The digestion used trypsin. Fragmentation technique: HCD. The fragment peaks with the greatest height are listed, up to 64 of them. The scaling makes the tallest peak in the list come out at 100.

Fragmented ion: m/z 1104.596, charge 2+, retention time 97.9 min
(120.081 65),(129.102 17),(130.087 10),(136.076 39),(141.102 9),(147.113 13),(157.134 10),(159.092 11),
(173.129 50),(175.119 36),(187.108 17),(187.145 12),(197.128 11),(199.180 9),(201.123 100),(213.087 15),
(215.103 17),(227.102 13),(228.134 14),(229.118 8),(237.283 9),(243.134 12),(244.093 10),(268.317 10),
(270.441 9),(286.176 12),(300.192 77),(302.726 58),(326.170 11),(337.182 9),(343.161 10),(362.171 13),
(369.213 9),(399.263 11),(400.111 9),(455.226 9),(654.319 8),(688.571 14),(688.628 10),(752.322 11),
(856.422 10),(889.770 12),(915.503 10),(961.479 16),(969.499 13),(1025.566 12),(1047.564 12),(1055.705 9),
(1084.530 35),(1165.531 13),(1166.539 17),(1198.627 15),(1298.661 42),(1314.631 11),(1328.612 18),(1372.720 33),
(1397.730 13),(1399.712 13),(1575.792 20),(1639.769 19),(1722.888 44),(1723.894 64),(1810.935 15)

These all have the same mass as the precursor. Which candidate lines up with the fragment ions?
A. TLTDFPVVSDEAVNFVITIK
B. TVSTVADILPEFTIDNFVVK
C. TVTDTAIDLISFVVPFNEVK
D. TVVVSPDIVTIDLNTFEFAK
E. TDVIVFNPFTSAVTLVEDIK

TVVVSPDIVTIDLNTFEFAK, candidate D. Matched b and y ion counts: 1 for A, 2 for B, 2 for C, 10 for D and 1 for E.

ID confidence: high, 99%
Fragment matches:
| m/z | ion |
|---|---|
| 201.123 | b2 |
| 300.192 | b3 |
| 120.081 | imm F |
| 1723.894 | y15 iso1 |
| 173.129 | a2 |
| 1722.888 | y15 |
| 1298.661 | y11 |
| 1084.530 | y9 |
| 129.102 | y1-18 |
| 147.113 | y1 |
| 1397.730 | y12 |
| 969.499 | y8 |
| 286.176 | internal VVS |
| 326.170 | internal PDI |
| 399.263 | b4 |
| 343.161 | internal DLN |
| 856.422 | y7 |
| 130.087 | y1-17 |